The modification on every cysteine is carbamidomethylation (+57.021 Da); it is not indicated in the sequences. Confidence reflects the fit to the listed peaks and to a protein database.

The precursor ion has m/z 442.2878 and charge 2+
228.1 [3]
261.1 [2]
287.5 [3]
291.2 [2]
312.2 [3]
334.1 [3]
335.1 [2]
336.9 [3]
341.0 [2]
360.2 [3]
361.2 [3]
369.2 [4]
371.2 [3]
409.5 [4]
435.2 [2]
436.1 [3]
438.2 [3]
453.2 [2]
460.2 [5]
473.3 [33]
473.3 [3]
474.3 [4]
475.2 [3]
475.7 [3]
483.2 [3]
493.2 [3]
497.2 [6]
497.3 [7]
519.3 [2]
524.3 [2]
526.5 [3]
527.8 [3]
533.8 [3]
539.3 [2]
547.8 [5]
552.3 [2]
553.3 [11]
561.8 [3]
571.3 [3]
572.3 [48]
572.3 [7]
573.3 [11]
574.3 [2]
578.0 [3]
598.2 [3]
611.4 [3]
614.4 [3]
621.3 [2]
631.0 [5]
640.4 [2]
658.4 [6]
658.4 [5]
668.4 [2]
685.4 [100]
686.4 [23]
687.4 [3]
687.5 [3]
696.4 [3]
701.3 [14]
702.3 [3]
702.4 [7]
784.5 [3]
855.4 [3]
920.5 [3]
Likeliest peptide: VVIVLQGR
Reliability: very high, 98%
Modifications: none | Precursor error: -4.6 ppm | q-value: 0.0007
Fragment annotation: 312.2 is b3; 360.2 is y3; 473.3 is y4; 524.3 is b5; 572.3 is y5; 668.4 is y6-NH3; 685.4 is y6; 686.4 is y6 isotope; 784.5 is y7

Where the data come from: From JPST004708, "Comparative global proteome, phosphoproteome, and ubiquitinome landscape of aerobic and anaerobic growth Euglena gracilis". Organism: Euglena gracilis. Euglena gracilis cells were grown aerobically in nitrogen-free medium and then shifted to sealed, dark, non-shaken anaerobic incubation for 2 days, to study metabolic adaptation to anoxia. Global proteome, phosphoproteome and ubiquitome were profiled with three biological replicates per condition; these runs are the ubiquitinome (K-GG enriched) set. The peptides result from digestion with trypsin. Fragment m/z values are accurate only to about 0.5.